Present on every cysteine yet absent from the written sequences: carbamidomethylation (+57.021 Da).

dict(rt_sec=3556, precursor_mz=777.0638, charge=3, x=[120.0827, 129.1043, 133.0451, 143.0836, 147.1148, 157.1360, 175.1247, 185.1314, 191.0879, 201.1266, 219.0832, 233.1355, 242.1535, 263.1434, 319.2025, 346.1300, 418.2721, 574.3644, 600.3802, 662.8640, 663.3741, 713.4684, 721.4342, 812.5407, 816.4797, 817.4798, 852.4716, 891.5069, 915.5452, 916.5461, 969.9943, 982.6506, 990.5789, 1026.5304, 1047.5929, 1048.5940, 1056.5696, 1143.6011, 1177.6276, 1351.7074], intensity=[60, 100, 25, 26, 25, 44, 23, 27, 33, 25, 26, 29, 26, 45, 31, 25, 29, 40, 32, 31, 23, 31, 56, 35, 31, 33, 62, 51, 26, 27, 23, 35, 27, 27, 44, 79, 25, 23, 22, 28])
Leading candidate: KIPGMDLEAACSGFMFGVVTAK, probability 90%
Modifications: only the fixed ones; Theoretical neutral mass: 2328.1316 Da; Intensity explained: 35%; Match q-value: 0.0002; From protein: Beta-ketoacyl-[acyl-carrier-protein] synthase III (fabH, A0A1D2KCR8); Species: Brochothrix thermosphacta; Neutral mass: 2328.170 Da; Order not fixed by the main ion series: K1-C11, G13-F14, G17-V18, T20-A21
Peak labels: {"F immonium": 120.0827, "y1-H2O": 129.1043, "C(cam) immonium": 133.0451, "y1": 147.1148, "y2-NH3": 201.1266, "y3": 319.2025, "y4": 418.2721, "y6": 574.3644, "y7": 721.4342, "y8": 852.4716, "y10": 1056.5696, "y11": 1143.6011}

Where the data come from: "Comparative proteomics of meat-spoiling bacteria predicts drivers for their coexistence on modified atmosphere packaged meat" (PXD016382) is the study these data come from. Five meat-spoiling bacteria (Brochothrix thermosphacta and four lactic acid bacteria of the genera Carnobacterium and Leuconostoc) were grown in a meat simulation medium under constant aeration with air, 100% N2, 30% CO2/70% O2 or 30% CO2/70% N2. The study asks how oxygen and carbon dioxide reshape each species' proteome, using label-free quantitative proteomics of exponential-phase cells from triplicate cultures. Sample conditions: material: bacterial cells; medium: meat simulation medium; time: exponential growth phase. The enzyme used for digestion was trypsin. Note that the data were acquired on Q Exactive HF-X with HCD fragmentation.